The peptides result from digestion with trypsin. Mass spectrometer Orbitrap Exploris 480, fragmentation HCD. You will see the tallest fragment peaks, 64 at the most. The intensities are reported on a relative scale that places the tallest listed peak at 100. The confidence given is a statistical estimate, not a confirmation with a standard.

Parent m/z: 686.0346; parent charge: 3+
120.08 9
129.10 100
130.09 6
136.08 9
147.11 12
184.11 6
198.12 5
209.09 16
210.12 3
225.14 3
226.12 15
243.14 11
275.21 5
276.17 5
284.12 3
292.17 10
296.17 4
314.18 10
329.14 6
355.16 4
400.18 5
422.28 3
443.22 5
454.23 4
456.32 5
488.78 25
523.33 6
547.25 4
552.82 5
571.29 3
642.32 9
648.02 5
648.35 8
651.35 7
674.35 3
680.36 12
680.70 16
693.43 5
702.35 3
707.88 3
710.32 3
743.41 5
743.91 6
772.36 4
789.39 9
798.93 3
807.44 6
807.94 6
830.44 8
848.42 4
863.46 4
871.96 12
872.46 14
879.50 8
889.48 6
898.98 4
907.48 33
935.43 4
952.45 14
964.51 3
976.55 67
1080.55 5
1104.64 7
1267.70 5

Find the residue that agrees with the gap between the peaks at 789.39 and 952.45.
It works out to 163.06, which fits tyrosine (Y) (residue mass 163.06).

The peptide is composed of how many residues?
Number of residues: 18.

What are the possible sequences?
NKAEQAFYKPGEAVTFKK, 99%

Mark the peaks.
129.10 = y1-H2O; 976.55 = y9; 907.48 = y16²⁺; 488.78 = y9²⁺; 680.70 = p-NH3³⁺ 13C; 226.12 = b2-NH3; 872.46 = y15²⁺ 13C; 952.45 = b8; 871.96 = y15²⁺; 147.11 = y1; 680.36 = p-NH3³⁺; 243.14 = b2; 292.17 = int YK; 314.18 = b3; 642.32 = b6; 136.08 = Y immonium; 789.39 = b7; 120.08 = F immonium; 879.50 = y8; 648.35 = y17³⁺ 13C; 1104.64 = y10; 807.94 = y14²⁺ 13C; 523.33 = y4; 743.91 = y13²⁺ 13C; 130.09 = y1-NH3; 329.14 = int AEQ; 807.44 = y14²⁺; 1267.70 = y11; 400.18 = int AEQA; 443.22 = b4; 275.21 = y2; 1080.55 = b9; 276.17 = int FK; 693.43 = y6; 743.41 = y13²⁺; 552.82 = y10²⁺; 648.02 = y17³⁺; 935.43 = b8-NH3; 355.16 = int PGEA; 296.17 = b3-H2O; 454.23 = int PGEAV; 898.98 = y16-NH3²⁺; 863.46 = y15-NH3²⁺; 772.36 = b7-NH3; 422.28 = y3; 225.14 = b2-H2O; 798.93 = y14-NH3²⁺; 284.12 = int PGE; 571.29 = b5; 707.88 = y12²⁺